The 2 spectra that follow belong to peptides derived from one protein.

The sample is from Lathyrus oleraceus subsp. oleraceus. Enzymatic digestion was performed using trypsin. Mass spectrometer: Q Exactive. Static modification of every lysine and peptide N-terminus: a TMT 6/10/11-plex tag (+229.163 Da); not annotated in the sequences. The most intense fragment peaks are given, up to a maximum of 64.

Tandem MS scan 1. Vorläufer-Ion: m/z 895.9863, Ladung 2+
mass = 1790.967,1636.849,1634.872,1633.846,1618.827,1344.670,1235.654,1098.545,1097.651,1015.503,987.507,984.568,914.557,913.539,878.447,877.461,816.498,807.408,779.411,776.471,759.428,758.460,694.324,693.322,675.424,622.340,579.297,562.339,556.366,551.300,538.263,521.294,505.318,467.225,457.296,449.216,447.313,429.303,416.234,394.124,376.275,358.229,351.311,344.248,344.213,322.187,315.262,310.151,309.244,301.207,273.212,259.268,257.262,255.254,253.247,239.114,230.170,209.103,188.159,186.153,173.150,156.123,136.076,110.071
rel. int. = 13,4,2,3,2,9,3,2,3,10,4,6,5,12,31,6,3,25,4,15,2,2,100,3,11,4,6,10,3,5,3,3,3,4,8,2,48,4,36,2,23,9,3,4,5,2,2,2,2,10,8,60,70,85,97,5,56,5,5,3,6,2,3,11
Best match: ADYDIAHTLDAK
Confidence in the match: 0.99
Fragment assignments: [(110.071, "imm(H)"), (136.076, "imm(Y)"), (209.103, "AH internal"), (230.170, "whole tag"), (239.114, "HT internal"), (273.212, "a_1"), (301.207, "b_1"), (310.151, "AHT internal"), (322.187, "IAH internal"), (376.275, "y_1"), (394.124, "DYD internal"), (416.234, "b_2"), (429.303, "y_2-H2O"), (447.313, "y_2"), (467.225, "HTLD internal"), (551.300, "a_3"), (562.339, "y_3"), (579.297, "b_3"), (675.424, "y_4"), (694.324, "b_4"), (758.460, "y_5-H2O"), (776.471, "y_5"), (779.411, "a_5"), (807.408, "b_5"), (878.447, "b_6"), (984.568, "y_7"), (987.507, "a_7"), (1015.503, "b_7"), (1097.651, "y_8"), (1098.545, "b_8-H2O"), (1344.670, "b_10"), (1790.967, "precursor")]

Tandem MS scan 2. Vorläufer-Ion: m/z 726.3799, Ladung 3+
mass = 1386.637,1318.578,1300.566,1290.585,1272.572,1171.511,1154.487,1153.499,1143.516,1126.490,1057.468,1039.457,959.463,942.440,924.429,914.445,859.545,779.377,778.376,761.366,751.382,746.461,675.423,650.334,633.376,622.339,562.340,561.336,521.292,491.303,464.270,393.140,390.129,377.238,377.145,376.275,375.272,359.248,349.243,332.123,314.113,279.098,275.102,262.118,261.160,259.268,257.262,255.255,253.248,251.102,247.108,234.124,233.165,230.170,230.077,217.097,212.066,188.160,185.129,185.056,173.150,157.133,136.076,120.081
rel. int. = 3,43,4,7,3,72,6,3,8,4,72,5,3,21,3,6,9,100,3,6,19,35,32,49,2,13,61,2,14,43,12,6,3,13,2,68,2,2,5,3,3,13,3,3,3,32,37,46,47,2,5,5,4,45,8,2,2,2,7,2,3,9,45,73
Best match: FSGEEYDNFLALADK
Confidence in the match: 0.99
Fragment assignments: [(120.081, "imm(F)"), (136.076, "imm(Y)"), (157.133, "LA-CO internal"), (185.129, "LA internal"), (230.077, "DN internal"), (230.170, "whole tag"), (233.165, "FL-CO internal"), (234.124, "NF-CO internal"), (251.102, "YD-CO internal"), (261.160, "FL internal"), (262.118, "NF internal"), (279.098, "YD internal"), (349.243, "a_1"), (359.248, "y_1-NH3"), (376.275, "y_1"), (377.145, "DNF internal"), (377.238, "b_1"), (393.140, "YDN internal"), (464.270, "b_2"), (491.303, "y_2"), (521.292, "b_3"), (562.340, "y_3"), (622.339, "a_4"), (650.334, "b_4"), (675.423, "y_4"), (746.461, "y_5"), (751.382, "a_5"), (761.366, "b_5-H2O"), (779.377, "b_5"), (859.545, "y_6"), (914.445, "a_6"), (924.429, "b_6-H2O"), (942.440, "b_6"), (1039.457, "b_7-H2O"), (1057.468, "b_7"), (1143.516, "a_8"), (1153.499, "b_8-H2O"), (1154.487, "b_8-NH3"), (1171.511, "b_8"), (1290.585, "a_9"), (1300.566, "b_9-H2O"), (1318.578, "b_9")]

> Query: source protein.
Protein disulfide-isomerase (KIW84_052612, A0A9D4WP68, Pisum sativum).

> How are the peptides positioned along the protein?
FSGEEYDNFLALADK (172-186), ADYDIAHTLDAK (189-200).

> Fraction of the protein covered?
Residues covered: 27; residues in the protein: 510; coverage: 5%.